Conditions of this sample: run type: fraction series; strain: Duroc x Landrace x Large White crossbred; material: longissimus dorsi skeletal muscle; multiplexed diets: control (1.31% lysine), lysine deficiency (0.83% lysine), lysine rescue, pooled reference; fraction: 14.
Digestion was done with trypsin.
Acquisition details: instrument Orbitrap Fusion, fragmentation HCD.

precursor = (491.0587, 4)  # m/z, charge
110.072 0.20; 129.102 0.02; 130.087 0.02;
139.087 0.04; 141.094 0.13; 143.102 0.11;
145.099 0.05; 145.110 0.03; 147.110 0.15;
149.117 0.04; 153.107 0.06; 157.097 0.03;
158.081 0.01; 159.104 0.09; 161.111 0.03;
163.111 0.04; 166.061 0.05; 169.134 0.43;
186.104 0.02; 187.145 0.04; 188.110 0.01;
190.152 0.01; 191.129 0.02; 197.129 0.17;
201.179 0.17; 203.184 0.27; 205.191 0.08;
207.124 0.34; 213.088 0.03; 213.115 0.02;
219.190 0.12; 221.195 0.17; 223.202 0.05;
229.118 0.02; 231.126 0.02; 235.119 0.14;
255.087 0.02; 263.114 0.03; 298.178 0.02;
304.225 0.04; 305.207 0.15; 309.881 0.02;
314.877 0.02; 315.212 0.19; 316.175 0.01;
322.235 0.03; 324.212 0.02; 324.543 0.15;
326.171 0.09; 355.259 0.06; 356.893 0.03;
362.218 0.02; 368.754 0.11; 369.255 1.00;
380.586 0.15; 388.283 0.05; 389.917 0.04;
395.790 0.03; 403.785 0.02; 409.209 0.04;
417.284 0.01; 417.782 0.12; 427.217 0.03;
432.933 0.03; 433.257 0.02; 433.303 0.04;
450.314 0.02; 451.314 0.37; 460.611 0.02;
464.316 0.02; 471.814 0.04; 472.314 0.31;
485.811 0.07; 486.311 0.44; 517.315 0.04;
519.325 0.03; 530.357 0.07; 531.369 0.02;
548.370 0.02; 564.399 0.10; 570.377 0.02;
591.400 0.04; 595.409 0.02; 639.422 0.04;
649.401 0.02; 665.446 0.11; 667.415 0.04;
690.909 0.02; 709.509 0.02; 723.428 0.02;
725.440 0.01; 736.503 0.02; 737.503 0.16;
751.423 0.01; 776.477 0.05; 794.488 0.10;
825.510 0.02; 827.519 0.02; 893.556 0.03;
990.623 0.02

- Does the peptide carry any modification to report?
  Yes, it bears an iTRAQ 8-plex tag on the N-terminus, an iTRAQ 8-plex tag on K1 and an iTRAQ 8-plex tag on K9.

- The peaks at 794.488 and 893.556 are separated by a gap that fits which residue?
  Measured gap 99.068 versus residue mass 99.068: a match to valine (V).

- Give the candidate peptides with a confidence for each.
  1. [iTRAQ8plex]-K[iTRAQ8plex]PHPVETLK[iTRAQ8plex]: 99%

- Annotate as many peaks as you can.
  110.072 is imm. H, 305.207 is cleaved tag, 324.543 is b3^3, 356.893 is b4^3, 369.255 is b1^2, 389.917 is b5^3, 417.782 is b2^2, 427.217 is internal-PVET, 432.933 is b6^3, 433.303 is y1-H2O, 451.314 is y1, 486.311 is b3^2, 564.399 is y2, 665.446 is y3, 690.909 is b7-NH3^2, 709.509 is a1, 737.503 is b1, 776.477 is y4-H2O, 794.488 is y4, 893.556 is y5, 990.623 is y6

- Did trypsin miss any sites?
  It has none.

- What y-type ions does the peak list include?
  y1, y2, y3, y4, y5 and y6.